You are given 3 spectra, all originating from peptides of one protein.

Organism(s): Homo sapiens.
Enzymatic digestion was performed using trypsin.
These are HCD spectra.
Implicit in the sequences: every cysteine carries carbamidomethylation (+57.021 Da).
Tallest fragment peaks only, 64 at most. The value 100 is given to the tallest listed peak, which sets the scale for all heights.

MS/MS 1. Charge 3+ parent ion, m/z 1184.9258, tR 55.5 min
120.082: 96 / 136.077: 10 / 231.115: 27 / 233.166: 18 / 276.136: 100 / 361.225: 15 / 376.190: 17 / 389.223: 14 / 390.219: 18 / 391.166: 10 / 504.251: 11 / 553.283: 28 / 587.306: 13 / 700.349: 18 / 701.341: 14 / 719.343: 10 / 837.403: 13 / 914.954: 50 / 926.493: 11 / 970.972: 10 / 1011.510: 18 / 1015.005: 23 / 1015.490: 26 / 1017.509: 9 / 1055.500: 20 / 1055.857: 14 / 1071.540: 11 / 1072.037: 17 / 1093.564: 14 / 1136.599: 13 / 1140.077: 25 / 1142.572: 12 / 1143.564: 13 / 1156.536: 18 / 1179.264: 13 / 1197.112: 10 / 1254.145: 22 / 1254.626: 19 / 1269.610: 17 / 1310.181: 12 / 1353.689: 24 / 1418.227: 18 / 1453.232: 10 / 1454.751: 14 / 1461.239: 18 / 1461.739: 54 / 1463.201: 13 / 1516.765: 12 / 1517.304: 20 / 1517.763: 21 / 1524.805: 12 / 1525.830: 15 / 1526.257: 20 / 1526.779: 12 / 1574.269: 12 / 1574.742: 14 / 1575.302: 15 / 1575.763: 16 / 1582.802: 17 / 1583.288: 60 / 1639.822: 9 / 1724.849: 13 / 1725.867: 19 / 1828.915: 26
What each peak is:
  120.082 imm. F
  136.077 imm. Y
  276.136 b3
  361.225 a4
  376.190 int FID
  389.223 b4
  390.219 y3
  504.251 b5
  553.283 y4
  700.349 y5
  701.341 b7-H2O
  719.343 b7
  837.403 y6
  914.954 y15(2+)
  970.972 y16-NH3(2+)
  1015.005 y17(2+)
  1055.500 y8
  1071.540 y18(2+)
  1072.037 y18(2+) M+1
  1140.077 y19(2+)
  1142.572 b21(2+)
  1143.564 b11-H2O
  1156.536 y9
  1179.264 precursor-NH3(3+)
  1269.610 y10
  1310.181 y22(2+)
  1353.689 y23(2+)
  1418.227 b26-H2O(2+)
  1454.751 y12
  1461.239 y25(2+)
  1461.739 y25(2+) M+1
  1516.765 y26-NH3(2+)
  1524.805 b14
  1574.269 y27-NH3(2+)
  1582.802 y27(2+)
  1724.849 b16
  1828.915 y15
Putative IDs: {"GAFIDQSQSLNIHIAEPNYGKLTSMHFYGWK": 0.99}

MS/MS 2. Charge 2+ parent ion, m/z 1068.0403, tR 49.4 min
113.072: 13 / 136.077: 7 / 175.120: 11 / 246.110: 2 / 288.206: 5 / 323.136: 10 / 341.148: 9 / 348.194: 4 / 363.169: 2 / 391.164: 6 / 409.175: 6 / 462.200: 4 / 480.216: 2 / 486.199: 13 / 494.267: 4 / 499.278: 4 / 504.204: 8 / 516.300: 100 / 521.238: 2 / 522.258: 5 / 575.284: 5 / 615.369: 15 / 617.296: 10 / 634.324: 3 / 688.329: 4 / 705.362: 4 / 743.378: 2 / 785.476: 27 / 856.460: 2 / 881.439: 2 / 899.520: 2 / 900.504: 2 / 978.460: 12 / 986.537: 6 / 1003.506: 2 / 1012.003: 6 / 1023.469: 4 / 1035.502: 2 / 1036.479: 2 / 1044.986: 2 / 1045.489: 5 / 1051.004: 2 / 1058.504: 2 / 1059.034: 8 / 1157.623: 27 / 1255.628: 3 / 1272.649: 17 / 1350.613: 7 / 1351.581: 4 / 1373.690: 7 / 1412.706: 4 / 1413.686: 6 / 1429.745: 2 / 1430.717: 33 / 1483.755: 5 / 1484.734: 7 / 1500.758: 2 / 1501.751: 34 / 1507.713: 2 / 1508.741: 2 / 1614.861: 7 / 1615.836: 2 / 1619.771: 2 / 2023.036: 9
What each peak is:
  136.077 imm. Y
  175.120 y1
  246.110 int TGS
  288.206 y2
  341.148 b4-H2O
  348.194 int YIA
  409.175 int TGSY
  499.278 y4-NH3
  516.300 y4
  615.369 y5
  617.296 b6-H2O
  688.329 b7-H2O
  785.476 y7
  899.520 y8
  978.460 b10
  1059.034 precursor-H2O(2+)
  1157.623 y11
  1350.613 b14
  1412.706 y14-NH3
  1429.745 y14
  1483.755 y15-NH3
  1500.758 y15
  1619.771 b17
Putative IDs: {"(ac)-ATGSYIAGTNGNSNGLVPMLR": 0.99}

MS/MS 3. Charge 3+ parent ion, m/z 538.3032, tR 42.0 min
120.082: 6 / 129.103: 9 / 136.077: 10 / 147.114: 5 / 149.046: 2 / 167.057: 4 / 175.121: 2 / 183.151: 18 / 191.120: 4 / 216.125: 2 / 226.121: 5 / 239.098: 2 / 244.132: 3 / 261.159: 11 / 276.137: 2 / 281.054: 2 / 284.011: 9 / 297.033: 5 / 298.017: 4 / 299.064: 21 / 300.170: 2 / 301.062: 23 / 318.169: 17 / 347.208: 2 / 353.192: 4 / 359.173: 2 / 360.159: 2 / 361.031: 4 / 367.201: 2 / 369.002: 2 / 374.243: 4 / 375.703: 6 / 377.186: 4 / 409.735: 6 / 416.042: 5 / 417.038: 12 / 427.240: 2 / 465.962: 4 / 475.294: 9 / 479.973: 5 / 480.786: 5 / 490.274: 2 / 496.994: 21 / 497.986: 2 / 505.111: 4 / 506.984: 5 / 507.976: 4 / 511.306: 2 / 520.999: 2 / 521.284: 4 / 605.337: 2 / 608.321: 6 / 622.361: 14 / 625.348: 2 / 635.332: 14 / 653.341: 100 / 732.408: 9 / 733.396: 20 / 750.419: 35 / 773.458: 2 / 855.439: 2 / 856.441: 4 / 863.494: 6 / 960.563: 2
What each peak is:
  120.082 imm. F
  129.103 y1-H2O
  147.114 y1
  226.121 b4-NH3(2+)
  244.132 y2-NH3
  261.159 y2
  276.137 int QF
  300.170 b2
  318.169 b6-H2O(2+)
  359.173 int QFT-H2O
  367.201 y6-NH3(2+)
  374.243 y3
  375.703 b7(2+)
  377.186 int QFT
  475.294 y4
  480.786 y8(2+)
  490.274 int IQFT
  521.284 b5-H2O
  605.337 y5-NH3
  622.361 y5
  625.348 a6
  635.332 b6-H2O
  653.341 b6
  732.408 y6-H2O
  733.396 y6-NH3
  750.419 y6
  863.494 b8
  960.563 y8
Putative IDs: {"(ac)-TRPAANPIQFTLNK": 0.99}

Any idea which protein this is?
Ribonucleoside-diphosphate reductase large subunit (RRM1, P23921).

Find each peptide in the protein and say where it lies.
ATGSYIAGTNGNSNGLVPMLR (257-277), GAFIDQSQSLNIHIAEPNYGKLTSMHFYGWK (699-729), TRPAANPIQFTLNK (741-754).

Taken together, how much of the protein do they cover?
Of 792 residues, they cover 66 (8%).